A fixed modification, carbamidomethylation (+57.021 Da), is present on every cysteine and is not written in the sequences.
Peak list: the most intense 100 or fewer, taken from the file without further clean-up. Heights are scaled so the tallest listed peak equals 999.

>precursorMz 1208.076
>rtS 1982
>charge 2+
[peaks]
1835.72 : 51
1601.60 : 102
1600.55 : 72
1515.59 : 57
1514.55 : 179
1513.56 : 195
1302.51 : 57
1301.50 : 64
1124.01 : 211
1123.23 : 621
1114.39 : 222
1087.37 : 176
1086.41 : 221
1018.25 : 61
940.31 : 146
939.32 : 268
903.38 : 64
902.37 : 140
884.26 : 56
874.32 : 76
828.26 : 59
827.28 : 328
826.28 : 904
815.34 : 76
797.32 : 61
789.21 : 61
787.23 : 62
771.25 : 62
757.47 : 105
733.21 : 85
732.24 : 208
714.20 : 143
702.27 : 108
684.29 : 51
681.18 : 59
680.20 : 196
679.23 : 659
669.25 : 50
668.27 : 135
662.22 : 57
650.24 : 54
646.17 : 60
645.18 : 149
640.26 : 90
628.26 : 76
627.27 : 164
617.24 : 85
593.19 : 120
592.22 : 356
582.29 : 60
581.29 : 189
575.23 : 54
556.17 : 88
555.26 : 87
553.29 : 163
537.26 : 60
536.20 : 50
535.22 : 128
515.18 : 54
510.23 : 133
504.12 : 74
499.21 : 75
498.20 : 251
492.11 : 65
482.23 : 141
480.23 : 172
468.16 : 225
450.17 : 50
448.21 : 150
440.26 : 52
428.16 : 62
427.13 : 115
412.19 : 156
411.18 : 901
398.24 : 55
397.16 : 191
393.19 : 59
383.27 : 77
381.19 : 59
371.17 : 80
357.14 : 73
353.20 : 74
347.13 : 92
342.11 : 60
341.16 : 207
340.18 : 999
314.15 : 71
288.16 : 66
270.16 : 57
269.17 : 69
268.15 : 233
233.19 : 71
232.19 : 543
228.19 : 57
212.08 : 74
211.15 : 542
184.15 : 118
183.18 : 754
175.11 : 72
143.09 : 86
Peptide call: GIPIEASFSPDSQFIFSGSTDGR, almost certain
Theoretical neutral mass: 2414.1390 Da
Matched intensity: 50%
From protein: WD repeat-containing protein 82 (Wdr82, Q9VLN1)
Organism: Drosophila melanogaster
Stretches of unproven order: G1-I2, P10-D11, S12-Q13
Peak labels: a2 (143.09); y1 (175.11); y2 (232.19); b3 (268.15); y3 (347.13); a4 (353.20); b4 (381.19); y4 (448.21); a5 (482.23); b5-H2O (492.11); b5 (510.23); y5 (535.22); y5 13C (536.20); a6 (553.29); y6-NH3 (575.23); b6 (581.29); b6 13C (582.29); y6 (592.22); y6 13C (593.19); a7 (640.26); b7-H2O (650.24); y7-NH3 (662.22); b7 (668.27); b7 13C (669.25); y7 (679.23); y7 13C (680.20); y14++ (757.47); b8-H2O (797.32); b8 (815.34); y8 (826.28); y8 13C (827.28); b9-H2O (884.26); b9 (902.37); b9 13C (903.38); y9 (939.32); y9 13C (940.31); y10 (1086.41); y10 13C (1087.37); b11 (1114.39); y21++ (1123.23); y12 (1301.50); y12 13C (1302.51); y14 (1513.56); y14 13C (1514.55); y15 (1600.55)

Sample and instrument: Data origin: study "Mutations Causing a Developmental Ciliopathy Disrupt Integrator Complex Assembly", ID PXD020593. Species listed for the study: Drosophila melanogaster and Homo sapiens. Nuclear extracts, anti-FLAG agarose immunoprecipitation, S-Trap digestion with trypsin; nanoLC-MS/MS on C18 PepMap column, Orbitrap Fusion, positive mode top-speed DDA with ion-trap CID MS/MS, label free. Experimental condition: strain: S2. Proteins were digested with trypsin. Analysis was carried out on Orbitrap Fusion. Fragment tolerance: 0.5 m/z.